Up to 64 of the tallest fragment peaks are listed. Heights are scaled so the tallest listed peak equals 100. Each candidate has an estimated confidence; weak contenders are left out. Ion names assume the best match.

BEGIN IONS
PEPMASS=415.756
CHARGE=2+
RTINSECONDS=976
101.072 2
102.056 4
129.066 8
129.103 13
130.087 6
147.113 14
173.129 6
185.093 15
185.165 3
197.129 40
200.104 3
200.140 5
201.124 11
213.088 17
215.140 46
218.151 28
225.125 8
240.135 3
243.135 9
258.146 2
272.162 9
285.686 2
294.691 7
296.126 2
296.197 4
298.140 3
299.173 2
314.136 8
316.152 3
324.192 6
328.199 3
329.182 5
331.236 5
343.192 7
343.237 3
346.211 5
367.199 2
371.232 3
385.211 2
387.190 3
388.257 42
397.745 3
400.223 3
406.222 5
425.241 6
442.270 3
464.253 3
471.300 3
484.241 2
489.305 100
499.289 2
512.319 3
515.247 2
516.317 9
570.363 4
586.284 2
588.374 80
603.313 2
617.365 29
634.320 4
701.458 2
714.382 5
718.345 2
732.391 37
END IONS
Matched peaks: 489.305 [y5] | 588.374 [y6] | 215.140 [a2] | 388.257 [y4] | 218.151 [y2] | 147.113 [y1] | 129.103 [y1-18] | 201.124 [y2-17] | 272.162 [internal TGL] | 243.135 [b2] | 225.125 [b2-18] | 294.691 [y6^2+] | 130.087 [y1-17] | 425.241 [b4-18] | 324.192 [b3-18] | 200.140 [y2-18] | 331.236 [y3] | 102.056 [a1] | 570.363 [y6-18] | 240.135 [internal VTG-18] | 371.232 [y4-17] | 701.458 [y7] | 285.686 [y6-18^2+] | 258.146 [internal VTG]
Best candidate: EIVTGLAK
Assignment confidence: 99%
Other candidates: none in contention
Monoisotopic mass: 829.4909 Da | Explained intensity: 61% | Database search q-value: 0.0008 | From protein: Tungsten containing formylmethanofuran dehydrogenase, subunit A (fwdA, Q6LXU8) | Position in protein: 210-217 | Residues whose order the peaks leave open: none

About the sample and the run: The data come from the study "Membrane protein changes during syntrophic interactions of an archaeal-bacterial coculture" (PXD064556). The study's record names Nitratidesulfovibrio vulgaris str. Hildenborough and Methanococcus maripaludis S2. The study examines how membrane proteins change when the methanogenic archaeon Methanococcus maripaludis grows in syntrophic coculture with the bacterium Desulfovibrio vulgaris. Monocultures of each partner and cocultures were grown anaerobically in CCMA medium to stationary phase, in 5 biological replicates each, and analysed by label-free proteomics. The digesting enzyme was trypsin. MS/MS on Orbitrap Exploris 480, fragmentation by HCD.